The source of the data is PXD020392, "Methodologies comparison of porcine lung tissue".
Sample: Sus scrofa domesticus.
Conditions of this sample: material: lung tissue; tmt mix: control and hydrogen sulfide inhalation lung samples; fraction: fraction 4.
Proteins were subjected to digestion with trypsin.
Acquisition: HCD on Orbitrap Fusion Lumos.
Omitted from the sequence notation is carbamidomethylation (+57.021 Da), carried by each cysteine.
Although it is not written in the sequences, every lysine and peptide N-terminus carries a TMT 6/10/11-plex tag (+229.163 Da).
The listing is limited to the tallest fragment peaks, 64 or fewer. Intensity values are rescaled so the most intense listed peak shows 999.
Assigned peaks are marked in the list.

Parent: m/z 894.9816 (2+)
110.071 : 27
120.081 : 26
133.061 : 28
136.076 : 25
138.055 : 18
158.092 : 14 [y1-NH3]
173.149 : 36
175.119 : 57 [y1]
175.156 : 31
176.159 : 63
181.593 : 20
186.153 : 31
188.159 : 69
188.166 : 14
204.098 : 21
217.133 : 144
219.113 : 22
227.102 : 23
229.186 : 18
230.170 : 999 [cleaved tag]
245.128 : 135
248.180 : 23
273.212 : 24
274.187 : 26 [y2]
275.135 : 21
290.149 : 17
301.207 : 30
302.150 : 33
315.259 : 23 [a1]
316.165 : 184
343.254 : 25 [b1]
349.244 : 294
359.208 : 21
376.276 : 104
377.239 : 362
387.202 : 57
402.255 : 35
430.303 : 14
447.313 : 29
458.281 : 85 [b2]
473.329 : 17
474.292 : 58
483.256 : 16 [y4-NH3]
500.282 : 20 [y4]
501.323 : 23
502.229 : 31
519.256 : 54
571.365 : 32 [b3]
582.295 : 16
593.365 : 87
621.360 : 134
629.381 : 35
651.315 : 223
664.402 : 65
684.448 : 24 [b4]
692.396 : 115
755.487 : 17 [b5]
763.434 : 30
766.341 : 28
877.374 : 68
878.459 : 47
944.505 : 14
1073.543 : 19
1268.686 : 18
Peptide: LDLIAQQM(+15.99)MPEVR (0.55) or LDLIAQQMM(+15.99)PEVR (0.35)